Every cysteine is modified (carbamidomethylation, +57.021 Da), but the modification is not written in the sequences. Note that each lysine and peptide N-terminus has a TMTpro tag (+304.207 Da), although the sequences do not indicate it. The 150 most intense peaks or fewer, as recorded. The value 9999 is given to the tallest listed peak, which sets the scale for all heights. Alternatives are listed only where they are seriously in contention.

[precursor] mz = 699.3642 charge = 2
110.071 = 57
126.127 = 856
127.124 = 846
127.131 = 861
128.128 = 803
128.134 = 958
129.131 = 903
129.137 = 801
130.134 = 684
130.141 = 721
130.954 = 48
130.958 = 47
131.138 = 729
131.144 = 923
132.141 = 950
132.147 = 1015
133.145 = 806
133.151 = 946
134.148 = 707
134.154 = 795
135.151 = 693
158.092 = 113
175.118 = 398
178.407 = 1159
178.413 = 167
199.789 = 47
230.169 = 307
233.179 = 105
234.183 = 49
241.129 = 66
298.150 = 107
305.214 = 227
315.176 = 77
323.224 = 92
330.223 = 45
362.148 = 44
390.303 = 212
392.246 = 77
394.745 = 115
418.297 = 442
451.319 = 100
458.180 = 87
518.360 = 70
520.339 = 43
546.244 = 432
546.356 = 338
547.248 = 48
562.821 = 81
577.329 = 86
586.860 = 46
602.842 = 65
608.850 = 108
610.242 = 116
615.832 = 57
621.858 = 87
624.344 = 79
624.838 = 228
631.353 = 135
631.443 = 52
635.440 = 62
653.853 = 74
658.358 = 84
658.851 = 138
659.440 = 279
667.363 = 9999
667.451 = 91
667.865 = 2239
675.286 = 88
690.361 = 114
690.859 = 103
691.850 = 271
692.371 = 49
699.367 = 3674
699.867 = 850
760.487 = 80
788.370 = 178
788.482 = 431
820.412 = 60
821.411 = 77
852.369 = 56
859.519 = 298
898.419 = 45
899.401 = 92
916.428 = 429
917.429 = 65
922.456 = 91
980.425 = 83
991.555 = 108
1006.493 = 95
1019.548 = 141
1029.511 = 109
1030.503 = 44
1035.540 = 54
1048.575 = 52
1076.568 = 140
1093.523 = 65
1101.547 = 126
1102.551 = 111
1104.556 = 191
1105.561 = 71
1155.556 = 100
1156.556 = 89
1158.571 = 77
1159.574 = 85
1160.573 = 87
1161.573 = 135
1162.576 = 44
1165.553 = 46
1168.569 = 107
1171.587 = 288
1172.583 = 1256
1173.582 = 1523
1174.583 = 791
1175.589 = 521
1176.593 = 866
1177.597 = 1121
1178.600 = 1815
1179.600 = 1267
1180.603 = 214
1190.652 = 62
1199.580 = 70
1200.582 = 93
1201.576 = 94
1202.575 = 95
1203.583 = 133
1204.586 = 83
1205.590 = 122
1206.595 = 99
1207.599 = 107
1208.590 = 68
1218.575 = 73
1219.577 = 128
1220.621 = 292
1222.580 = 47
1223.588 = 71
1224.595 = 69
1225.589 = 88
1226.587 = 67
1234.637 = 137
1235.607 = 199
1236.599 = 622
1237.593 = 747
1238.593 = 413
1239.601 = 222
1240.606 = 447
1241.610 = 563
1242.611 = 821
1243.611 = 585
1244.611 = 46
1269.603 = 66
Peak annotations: reporter ion (126.13), reporter ion (127.12), reporter ion (127.13), reporter ion (128.13), reporter ion (128.13), reporter ion (129.13), reporter ion (129.14), reporter ion (130.13), reporter ion (130.14), reporter ion (131.14), reporter ion (131.14), reporter ion (132.14), reporter ion (132.15), reporter ion (133.15), reporter ion (133.15), reporter ion (134.15), reporter ion (134.15), reporter ion (135.15), y1-NH3 (158.09), y1 (175.12), whole tag (305.21), y3-CH4SO (315.18), y3-NH3 (362.15), a1 (390.30), b1 (418.30), a2 (518.36), y5-CH4SO (546.24), b2 (546.36), y5-CH4SO isotope (547.25), y5 (610.24), a3 (631.44), b3 (659.44), precursor-CH4SO++ (667.36), precursor-CH4SO++ isotope (667.87), y6-CH4SO (675.29), precursor-H2O++ (690.36), precursor-H2O++ isotope (690.86), precursor++ (699.37), precursor++ isotope (699.87), a4 (760.49), y7-CH4SO (788.37), b4 (788.48), y7 (852.37), b5 (859.52), y8-CH4SO (916.43), y8-CH4SO isotope (917.43), y8 (980.43), a6 (991.56), b6 (1019.55), a7 (1048.58), b7 (1076.57), b8-H2O (1205.59), b8-H2O isotope (1206.60), b8-H2O 2nd isotope (1207.60)
Leading candidate: LQLEACGM(+15.99)R 90%
Modified residues: oxidation on M8
Theoretical neutral mass: 1396.7127 Da
Matched intensity: 62%
Backbone bonds with an ion: 8 of 8
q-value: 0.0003
From protein: Golgi phosphoprotein 3 (GOLPH3, Q9H4A6)
Protein positions: 103-111
Species: Homo sapiens

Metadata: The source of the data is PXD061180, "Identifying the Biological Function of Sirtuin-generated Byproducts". The sample material stems from Homo sapiens. The proteins underwent trypsin digestion. Spectra from Orbitrap Fusion Lumos, fragmentation method HCD.